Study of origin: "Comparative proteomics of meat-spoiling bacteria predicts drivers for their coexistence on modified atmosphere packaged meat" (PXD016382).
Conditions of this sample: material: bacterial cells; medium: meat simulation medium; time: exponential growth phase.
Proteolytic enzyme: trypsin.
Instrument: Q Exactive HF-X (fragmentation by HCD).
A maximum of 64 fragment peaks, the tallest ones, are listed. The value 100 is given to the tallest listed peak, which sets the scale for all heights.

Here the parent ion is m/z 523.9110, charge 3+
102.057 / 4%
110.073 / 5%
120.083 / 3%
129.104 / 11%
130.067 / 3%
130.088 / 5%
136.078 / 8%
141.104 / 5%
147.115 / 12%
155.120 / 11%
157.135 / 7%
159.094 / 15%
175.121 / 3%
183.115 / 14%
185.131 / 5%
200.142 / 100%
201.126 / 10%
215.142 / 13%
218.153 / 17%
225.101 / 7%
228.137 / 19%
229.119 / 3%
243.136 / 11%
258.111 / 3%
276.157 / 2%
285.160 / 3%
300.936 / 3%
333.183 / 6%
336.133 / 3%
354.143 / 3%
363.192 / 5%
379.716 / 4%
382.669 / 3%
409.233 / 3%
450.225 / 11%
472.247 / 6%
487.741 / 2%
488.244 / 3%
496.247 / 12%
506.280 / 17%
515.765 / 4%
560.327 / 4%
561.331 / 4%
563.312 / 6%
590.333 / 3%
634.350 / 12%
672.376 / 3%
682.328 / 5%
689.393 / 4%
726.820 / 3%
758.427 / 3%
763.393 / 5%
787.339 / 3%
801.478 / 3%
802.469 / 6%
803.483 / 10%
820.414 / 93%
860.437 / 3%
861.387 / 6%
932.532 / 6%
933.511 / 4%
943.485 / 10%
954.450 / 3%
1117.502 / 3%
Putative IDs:
1. VESHYGNTWYDAK (prob. 0.99)
Explained intensity: 38%
Cleavages seen: 9 of 12
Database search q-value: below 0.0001
Order not fixed by the main ion series: V1-E2, S3-H4, G6-N7
Explained peaks:
mz,ion
200.142,y2-H2O
218.153,y2
159.094,imm. W
496.247,y4
147.115,y1
129.104,y1-H2O
201.126,a2
136.078,imm. Y
333.183,y3
130.088,y1-NH3
682.328,y5
110.073,imm. H
102.057,imm. E
1117.502,y9
229.119,b2
787.339,b7
954.450,y8
726.820,y12-H2O(2+)
Likely co-fragmented peptide: NIGEALSSEK (2+), giving b2 228.137, y2 276.157, b3 285.160, y3 363.192, y4 450.225, y5 563.312, y6 634.350, y7 763.393, y8 820.414